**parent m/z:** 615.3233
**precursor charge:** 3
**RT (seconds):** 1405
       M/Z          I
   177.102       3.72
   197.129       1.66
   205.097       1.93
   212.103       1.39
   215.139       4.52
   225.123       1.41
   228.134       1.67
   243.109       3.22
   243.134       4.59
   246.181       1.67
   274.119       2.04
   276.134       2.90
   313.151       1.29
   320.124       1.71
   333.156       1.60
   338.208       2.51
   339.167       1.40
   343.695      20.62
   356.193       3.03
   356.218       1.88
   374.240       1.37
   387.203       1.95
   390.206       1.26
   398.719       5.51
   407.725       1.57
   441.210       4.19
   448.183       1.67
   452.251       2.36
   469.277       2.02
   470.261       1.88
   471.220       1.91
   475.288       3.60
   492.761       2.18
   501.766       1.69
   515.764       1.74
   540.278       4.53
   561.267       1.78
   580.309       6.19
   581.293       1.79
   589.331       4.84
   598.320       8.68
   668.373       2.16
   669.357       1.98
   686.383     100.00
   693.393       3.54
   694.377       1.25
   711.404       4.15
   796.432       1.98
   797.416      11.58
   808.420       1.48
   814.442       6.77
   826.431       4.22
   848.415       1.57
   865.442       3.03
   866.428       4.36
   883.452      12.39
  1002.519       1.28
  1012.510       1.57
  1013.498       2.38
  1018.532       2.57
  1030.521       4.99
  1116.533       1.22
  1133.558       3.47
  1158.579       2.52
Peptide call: ELLNQLDGFQPNTQVK 0.99
PTMs: none
Molecular formula: C81H130N22O27
Calculated monoisotopic mass: 1842.9476 Da
Mass error: +0.3 ppm
Bonds covered: 13 of 15
Measured neutral mass: 1842.948 Da
Specificity: one end was not made by the enzyme
Ion assignments:
mz,ion
177.102,int. GF-CO
205.097,int. GF
212.103,int. PN
215.139,a(2)
225.123,b(2)-H2O
228.134,int. LN
243.109,int. NQ
243.134,b(2)
246.181,y(2)
276.134,int. FQ
313.151,int. PNT
320.124,int. DGF
333.156,int. GFQ
338.208,b(3)-H2O
343.695,y(6) 2+
356.193,int. LNQ
356.218,b(3)
374.240,y(3)
398.719,y(7)-H2O 2+
407.725,y(7) 2+
441.210,int. QPNT
448.183,int. DGFQ
452.251,b(4)-H2O
469.277,int. LLNQ
470.261,b(4)
471.220,int. NQLD
475.288,y(4)
540.278,int. PNTQV
580.309,b(5)-H2O
581.293,b(5)-NH3
589.331,y(5)
598.320,b(5)
668.373,y(6)-H2O
669.357,y(6)-NH3
686.383,y(6)
693.393,b(6)-H2O
694.377,b(6)-NH3
711.404,b(6)
796.432,y(7)-H2O
797.416,y(7)-NH3
808.420,b(7)-H2O
814.442,y(7)
826.431,b(7)
865.442,b(8)-H2O
866.428,b(8)-NH3
883.452,b(8)
1012.510,b(9)-H2O
1013.498,b(9)-NH3
1018.532,y(9)
1030.521,b(9)
1116.533,y(10)-NH3
1133.558,y(10)
1158.579,b(10)

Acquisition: Derived from Homo sapiens. Recorded for this sample: treatment: in situ SDA crosslinking with UV; fraction: SEC fraction 6. The protein sample was treated with trypsin for digestion. Mass spectrometer used: Orbitrap Eclipse.